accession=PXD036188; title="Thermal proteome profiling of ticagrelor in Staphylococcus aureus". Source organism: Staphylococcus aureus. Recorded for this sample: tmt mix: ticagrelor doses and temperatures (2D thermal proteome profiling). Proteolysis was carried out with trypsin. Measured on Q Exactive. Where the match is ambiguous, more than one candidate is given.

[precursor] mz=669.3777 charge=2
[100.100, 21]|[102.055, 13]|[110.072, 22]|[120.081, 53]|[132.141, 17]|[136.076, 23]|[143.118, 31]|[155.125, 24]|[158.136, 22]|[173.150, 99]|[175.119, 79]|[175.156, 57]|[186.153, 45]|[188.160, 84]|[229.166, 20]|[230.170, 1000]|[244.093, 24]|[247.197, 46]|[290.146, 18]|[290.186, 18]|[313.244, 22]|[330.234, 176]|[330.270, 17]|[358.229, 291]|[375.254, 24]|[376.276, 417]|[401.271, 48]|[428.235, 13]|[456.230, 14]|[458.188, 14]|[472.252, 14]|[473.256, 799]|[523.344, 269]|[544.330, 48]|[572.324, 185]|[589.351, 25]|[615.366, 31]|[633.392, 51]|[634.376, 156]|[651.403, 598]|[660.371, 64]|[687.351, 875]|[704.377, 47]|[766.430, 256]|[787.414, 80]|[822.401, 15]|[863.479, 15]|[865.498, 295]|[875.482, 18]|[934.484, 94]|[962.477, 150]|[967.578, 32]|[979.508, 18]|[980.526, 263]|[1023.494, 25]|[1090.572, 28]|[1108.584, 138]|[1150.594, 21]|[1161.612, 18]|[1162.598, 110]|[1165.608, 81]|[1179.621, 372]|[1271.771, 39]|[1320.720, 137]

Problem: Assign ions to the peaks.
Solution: 120.081 imm(F), 230.170 tag ion, 244.093 internal DQ, 330.234 a1, 358.229 b1, 376.276 y1, 456.230 b2-NH3, 458.188 internal DVDQ, 473.256 b2, 523.344 y2, 544.330 a3, 572.324 b3, 633.392 y3-H2O, 634.376 y3-NH3, 651.403 y3, 660.371 precursor-H2O++, 687.351 b4, 766.430 y4, 865.498 y5, 934.484 a6, 962.477 b6, 980.526 y6

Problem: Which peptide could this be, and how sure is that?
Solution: [+229.1629]-QDVDQFK[+229.1629] [0.99]

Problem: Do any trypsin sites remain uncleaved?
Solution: No, none.

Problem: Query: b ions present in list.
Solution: b1, b2, b3, b4 and b6.

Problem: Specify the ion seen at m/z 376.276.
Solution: m/z 376.276 represents y1, namely the last residue (K), charge 1+.